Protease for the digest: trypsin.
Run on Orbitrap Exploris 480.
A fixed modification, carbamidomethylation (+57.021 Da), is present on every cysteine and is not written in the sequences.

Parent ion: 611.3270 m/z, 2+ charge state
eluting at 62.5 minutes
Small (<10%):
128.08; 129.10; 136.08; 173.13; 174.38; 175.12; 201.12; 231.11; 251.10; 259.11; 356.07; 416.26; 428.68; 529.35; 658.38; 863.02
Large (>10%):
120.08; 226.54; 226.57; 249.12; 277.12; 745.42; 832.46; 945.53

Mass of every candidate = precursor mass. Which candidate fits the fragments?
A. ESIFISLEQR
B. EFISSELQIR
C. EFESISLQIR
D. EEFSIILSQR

B = EFISSELQIR. Tally of matched b and y ions: 2 for A, 7 for B, 5 for C and 2 for D.

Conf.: firm
Fragment matches: {"y7": 832.46, "a2": 249.12, "imm. F": 120.08, "y6": 745.42, "y8": 945.53, "b2": 277.12, "y1": 175.12, "y4": 529.35, "int(IS-28)": 173.13, "y3": 416.26, "int(IS)": 201.12, "b2-18": 259.11}